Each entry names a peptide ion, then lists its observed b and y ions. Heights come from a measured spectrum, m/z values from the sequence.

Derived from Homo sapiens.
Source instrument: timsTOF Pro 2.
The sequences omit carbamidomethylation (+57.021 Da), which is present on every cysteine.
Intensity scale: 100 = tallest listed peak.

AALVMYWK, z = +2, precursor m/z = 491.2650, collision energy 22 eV
496.255 39 y3
627.296 40 y4
649.338 32 b6
726.364 68 y5
835.417 14 b7
839.448 100 y6
910.486 45 y7

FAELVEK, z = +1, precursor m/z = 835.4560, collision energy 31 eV
348.155 100 b3
375.224 98 y3
488.308 72 y4
560.308 76 b5
689.350 67 b6

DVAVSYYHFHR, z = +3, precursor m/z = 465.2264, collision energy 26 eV
459.246 48 y3
505.236 69 y7²⁺
554.770 64 y8²⁺
590.288 59 y9²⁺
596.305 100 y4
759.369 97 y5
922.432 61 y6
1009.464 79 y7

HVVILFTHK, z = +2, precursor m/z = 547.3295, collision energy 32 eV
237.135 93 b2
284.172 100 y2
385.219 70 y3
449.287 70 b4
532.288 47 y4
562.371 68 b5
645.372 55 y5
709.440 46 b6
758.456 47 y6
810.487 61 b7
857.524 59 y7
947.546 11 b8
956.593 50 y8

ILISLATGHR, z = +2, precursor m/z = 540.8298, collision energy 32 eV
227.175 53 b2
340.259 42 b3
369.199 22 y3
427.292 33 b4
470.247 28 y4
541.284 39 y5
654.368 27 y6
741.400 100 y7
769.482 18 b8
854.484 71 y8
967.568 17 y9

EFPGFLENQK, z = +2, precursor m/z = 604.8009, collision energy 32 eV
277.118 62 b2
389.214 66 y3
518.257 73 y4
631.341 40 y5
778.409 33 y6
835.431 100 y7
932.484 45 y8

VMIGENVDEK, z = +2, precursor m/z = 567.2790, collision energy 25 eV
231.116 19 b2
344.200 42 b3
490.251 30 y4
604.294 14 y5
644.307 26 b6
733.336 29 y6
743.376 12 b7
790.358 100 y7
858.403 41 b8
903.442 80 y8
1034.482 14 y9